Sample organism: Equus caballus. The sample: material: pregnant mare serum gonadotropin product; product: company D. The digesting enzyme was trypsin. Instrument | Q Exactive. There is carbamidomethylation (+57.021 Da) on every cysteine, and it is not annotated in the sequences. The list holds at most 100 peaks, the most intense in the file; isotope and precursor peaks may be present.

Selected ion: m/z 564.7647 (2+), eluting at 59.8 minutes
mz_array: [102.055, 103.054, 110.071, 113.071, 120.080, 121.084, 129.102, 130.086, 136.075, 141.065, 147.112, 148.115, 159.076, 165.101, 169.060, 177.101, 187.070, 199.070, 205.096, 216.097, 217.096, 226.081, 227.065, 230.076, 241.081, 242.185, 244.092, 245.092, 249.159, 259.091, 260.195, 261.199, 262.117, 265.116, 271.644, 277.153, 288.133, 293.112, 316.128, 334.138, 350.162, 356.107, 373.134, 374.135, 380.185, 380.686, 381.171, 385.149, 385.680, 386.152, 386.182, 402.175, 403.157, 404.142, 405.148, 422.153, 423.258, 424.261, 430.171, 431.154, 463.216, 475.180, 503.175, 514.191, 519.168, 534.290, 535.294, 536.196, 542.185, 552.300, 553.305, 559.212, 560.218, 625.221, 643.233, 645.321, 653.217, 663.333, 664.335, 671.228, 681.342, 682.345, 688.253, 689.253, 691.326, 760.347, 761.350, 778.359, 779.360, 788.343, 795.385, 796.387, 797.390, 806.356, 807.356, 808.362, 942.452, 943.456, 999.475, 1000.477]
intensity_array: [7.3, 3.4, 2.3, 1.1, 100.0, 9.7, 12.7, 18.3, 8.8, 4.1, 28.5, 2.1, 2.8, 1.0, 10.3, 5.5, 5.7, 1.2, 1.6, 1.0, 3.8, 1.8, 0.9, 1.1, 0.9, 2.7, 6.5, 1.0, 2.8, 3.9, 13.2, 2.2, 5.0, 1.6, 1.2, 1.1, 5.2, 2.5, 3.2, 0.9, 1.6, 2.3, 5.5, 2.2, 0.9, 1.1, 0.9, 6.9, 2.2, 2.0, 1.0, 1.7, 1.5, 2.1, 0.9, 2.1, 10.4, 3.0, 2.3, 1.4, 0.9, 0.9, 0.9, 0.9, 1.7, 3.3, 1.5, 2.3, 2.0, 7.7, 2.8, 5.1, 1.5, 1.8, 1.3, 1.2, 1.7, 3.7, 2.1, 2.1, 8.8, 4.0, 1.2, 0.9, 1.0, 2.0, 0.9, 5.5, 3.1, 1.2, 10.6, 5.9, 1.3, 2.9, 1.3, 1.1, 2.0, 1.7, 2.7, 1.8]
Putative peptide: EGFNEEYLK
Posterior probability: 0.99
Formula: C51H73N11O18
Protein match: Sphingomyelin phosphodiesterase acid like 3B (SMPDL3B, A0A9L0T0B4)
Residues: 253-261
Organism: Equus caballus
Observed mass: 1127.515 Da
Residues the ladder does not order: none
Fragment matches:
* 120.080 = imm F
* 147.112 = y1
* 130.086 = y1-NH3
* 260.195 = y2
* 129.102 = y1-H2O
* 795.385 = y6
* 423.258 = y3
* 169.060 = b2-H2O
* 121.084 = imm F+i
* 136.075 = imm Y
* 681.342 = y5
* 552.300 = y4
* 102.055 = a1
* 244.092 = int NE
* 796.387 = y6+i
* 187.070 = b2
* 373.134 = int NEE
* 177.101 = int GF-CO
* 778.359 = y6-NH3
* 559.212 = b5-H2O
* 262.117 = int FN
* 682.345 = y5+i
* 259.091 = int EE
* 663.333 = y5-H2O
* 534.290 = y4-H2O
* 316.128 = b3-H2O
* 779.360 = y6-NH3+i
* 424.261 = y3+i
* 159.076 = a2
* 249.159 = int YL-CO
* 553.305 = y4+i
* 242.185 = y2-H2O
* 999.475 = y8
* 293.112 = int EY
* 536.196 = int NEEY
* 430.171 = b4-H2O
* 374.135 = int NEE+i
* 261.199 = y2+i
* 422.153 = int EEY
* 664.335 = y5-H2O+i
* 148.115 = y1+i
* 404.142 = int EEY-H2O
* 942.452 = y7
* 1000.477 = y8+i
* 226.081 = int NE-H2O
* 943.456 = y7+i
* 205.096 = int GF
* 265.116 = int EY-CO
* 560.218 = b5-H2O+i
* 535.294 = y4-H2O+i
* 431.154 = b4-NH3
* 797.390 = y6+2i
* 688.253 = b6-H2O
* 277.153 = int YL
* 216.097 = int NE-CO
* 245.092 = int NE+i
* 405.148 = int EEY-H2O+i
* 463.216 = y7-NH3(2+)
* 241.081 = int EE-H2O
* 334.138 = b3
* 689.253 = b6-H2O+i